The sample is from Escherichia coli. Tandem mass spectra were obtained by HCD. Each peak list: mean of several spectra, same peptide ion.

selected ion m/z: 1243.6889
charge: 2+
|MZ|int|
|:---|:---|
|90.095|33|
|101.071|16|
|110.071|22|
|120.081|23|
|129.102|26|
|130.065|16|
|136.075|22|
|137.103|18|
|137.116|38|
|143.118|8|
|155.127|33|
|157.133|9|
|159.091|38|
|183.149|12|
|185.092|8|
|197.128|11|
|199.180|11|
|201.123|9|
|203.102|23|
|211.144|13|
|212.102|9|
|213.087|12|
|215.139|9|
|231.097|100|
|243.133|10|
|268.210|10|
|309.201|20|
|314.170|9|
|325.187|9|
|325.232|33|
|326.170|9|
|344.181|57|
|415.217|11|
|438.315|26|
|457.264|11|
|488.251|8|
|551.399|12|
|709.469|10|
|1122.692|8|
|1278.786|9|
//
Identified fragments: imm(Q) 101.07, imm(H) 110.07, y1-H2O 137.12, y1 155.13, a2 203.10, b2-H2O 213.09, internal EI-CO 215.14, b2 231.10, internal EI 243.13, y2 268.21, internal IAE 314.17, y3 325.23, b3-H2O 326.17, b3 344.18, internal IAET 415.22, y4 438.32, b4 457.26, y5 551.40, y7 709.47, y12 1122.69, y14 1278.79
Best candidate: TEIIAETGAGQHGVASALASALLGLK[Label:13C(6)15N(2)]
Estimated confidence: high, 90%
Formula: C102[13C]6H184N28[15N]2O36 | Calculated monoisotopic mass: 2485.3632 Da | Intensity explained: 61% | Protein match: Tryptophan synthase beta chain (trpB, P0A879) | Protein positions: 104-129 | Species: Escherichia coli | Residues the ladder does not order: T1-E2, A5-H12, G13-V14, A15-A19, S20-A21